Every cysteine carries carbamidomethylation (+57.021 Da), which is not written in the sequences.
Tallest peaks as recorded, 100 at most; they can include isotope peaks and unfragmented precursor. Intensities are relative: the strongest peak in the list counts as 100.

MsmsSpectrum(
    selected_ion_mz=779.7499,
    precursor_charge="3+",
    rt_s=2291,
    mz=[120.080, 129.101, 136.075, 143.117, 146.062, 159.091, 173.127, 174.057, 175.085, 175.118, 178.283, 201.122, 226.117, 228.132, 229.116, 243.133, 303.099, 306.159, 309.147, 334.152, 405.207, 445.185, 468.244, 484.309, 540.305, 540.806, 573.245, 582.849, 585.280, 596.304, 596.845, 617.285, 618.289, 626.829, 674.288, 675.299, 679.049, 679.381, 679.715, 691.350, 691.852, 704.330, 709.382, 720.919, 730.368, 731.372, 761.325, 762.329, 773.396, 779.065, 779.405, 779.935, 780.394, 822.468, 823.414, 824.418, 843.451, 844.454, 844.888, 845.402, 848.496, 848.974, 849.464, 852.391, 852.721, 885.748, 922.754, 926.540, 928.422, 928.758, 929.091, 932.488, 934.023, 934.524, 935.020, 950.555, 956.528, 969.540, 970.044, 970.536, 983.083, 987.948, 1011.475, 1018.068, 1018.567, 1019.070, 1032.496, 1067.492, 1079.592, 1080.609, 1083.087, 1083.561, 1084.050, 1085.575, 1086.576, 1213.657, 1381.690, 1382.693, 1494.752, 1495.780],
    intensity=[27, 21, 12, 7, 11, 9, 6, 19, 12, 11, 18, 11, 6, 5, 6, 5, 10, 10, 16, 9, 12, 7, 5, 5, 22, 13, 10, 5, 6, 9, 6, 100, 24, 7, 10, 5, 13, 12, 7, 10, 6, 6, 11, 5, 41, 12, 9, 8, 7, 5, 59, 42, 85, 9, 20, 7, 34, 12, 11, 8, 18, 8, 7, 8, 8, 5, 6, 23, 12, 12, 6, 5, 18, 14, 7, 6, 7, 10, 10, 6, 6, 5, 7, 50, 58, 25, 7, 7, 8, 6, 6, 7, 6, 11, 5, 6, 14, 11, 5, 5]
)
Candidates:
1. [Acetyl]-MEPAGLEQILKELLLPDTER (confidence 0.99)
Chemical formula: C103H173N25O34S
Monoisotopic mass: 2336.2297 Da
Intensity explained: 47%
Bond coverage: 14 of 19
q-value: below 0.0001
From protein: Importin-4 (Ipo4, Q8VI75)
Order not shown by the fragments: G5-L6, E7-I9, P16-D17, T18-E19
Identified fragments:
617.285: y5
1018.567: y18++ M+1
1018.068: y18++
730.368: y6
843.451: y7
1019.070: y18++ M+2
618.289: y5 M+1
174.057: b1
934.023: y16++
309.147: y5++
1381.690: b12
934.524: y16++ M+1
679.049: y18+++
844.454: y7 M+1
405.207: y3
731.372: y6 M+1
679.381: y18+++ M+1
1382.693: b12 M+1
146.062: a1
175.118: y1
1085.575: y9
969.540: y17++
303.099: b2
970.044: y17++ M+1
691.350: b12++
596.304: internal-PAGLEQ
848.974: y14++
679.715: y18+++ M+2
956.528: y8
935.020: y16++ M+2
1011.475: b9
626.829: b11++
226.117: internal-PAG
1213.657: y10
691.852: b12++ M+1
243.133: internal-LE
484.309: internal-ILKE
468.244: internal-PAGLE
1086.576: y9 M+1

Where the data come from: The sample was prepared from Mus musculus. Adult mouse testis lysate in nondenaturing buffer; IP with anti-SMG6, anti-SMG7 or rabbit IgG on Dynabeads Protein G; washed; nanoLC (C18, 30 min gradient) Orbitrap MS with HCD data-dependent acquisition. For digestion, trypsin was used. Instrument = LTQ Orbitrap Elite; fragmentation = HCD.